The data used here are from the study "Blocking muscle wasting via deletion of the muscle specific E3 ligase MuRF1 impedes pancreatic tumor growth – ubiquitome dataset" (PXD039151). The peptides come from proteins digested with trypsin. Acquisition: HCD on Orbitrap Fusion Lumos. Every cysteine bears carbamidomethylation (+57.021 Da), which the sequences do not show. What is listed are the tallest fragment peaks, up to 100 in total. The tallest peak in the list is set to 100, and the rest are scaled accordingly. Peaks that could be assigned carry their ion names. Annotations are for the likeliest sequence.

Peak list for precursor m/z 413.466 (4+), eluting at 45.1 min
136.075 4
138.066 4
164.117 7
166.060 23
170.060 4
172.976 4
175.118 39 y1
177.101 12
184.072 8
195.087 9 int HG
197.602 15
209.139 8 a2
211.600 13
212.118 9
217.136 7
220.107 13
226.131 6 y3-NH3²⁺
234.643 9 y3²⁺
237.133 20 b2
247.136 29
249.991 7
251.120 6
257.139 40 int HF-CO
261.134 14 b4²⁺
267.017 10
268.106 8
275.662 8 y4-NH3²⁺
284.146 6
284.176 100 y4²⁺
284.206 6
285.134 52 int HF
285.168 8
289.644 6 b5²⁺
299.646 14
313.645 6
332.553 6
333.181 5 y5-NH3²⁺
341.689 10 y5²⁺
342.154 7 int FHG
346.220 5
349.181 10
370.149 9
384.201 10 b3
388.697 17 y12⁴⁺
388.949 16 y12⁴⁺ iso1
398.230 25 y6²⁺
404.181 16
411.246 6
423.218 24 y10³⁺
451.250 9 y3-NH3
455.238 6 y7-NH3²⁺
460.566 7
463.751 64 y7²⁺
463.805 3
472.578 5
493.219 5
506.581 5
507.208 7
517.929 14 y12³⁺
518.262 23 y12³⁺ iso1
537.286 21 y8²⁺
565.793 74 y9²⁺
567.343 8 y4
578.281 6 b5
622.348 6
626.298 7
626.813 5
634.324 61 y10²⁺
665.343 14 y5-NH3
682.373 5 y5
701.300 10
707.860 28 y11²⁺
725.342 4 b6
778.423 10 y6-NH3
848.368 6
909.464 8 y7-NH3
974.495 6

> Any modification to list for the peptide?
No, there is none to report.

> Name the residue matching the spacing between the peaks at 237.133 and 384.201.
Taking the difference yields 147.068, in agreement with phenylalanine (F), residue mass 147.068.

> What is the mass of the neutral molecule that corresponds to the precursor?
Take the m/z, subtract 1.00728, multiply what remains by 4, and you get 1649.835 Da.

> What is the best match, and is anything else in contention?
{"VHFHGFMLDVHRR": 0.99}